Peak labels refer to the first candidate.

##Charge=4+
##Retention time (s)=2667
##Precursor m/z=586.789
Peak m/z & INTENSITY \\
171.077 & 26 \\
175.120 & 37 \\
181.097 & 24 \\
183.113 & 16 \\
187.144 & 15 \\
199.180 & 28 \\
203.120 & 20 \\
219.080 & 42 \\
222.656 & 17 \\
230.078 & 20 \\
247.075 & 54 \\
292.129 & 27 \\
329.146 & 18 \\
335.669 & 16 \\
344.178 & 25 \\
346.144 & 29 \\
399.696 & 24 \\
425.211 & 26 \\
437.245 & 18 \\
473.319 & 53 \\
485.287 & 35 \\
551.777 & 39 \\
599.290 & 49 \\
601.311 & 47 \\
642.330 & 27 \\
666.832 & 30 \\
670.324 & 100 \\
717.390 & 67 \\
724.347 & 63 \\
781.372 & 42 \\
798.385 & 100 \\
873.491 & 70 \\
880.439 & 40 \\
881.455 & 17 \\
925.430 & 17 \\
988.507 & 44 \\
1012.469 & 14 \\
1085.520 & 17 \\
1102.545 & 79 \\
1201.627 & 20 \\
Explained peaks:
473.319 y4+
717.390 y6+
437.245 y8++
988.507 y9+
1102.545 y10+
551.777 y10++
1201.627 y11+
601.311 y11++
666.832 y12++
724.347 y13++
599.290 b5+
670.324 b6+
335.669 b6++
798.385 b7+
399.696 b7++
1085.520 y10-NH3+
642.330 a6+
219.080 internal-DM-CO
230.078 internal-ND
247.075 internal-DM
329.146 internal-VND
346.144 internal-VDM
Peptide candidates:
1. NQREAAQVDMVNDGVEDLRGK	99%
Mods: none
Chemical formula: C94H158N32O36S
Share of listed intensity explained: 66%
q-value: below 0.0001
Species: Mus musculus
Precursor neutral mass: 2343.127 Da
Stretches of unproven order: N1-A5, G14-V15, E16-D17, L18-K21

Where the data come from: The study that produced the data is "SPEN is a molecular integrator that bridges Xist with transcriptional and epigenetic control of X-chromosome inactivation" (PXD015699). The sample originates from Mus musculus. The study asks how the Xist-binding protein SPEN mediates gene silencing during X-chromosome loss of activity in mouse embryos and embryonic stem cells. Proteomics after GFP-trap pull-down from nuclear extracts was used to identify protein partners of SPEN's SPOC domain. Sample details: material: nuclear extract; extract: GFP-trap immunoprecipitate. Digestion was done with trypsin. Instrument: Q Exactive HF-X, HCD.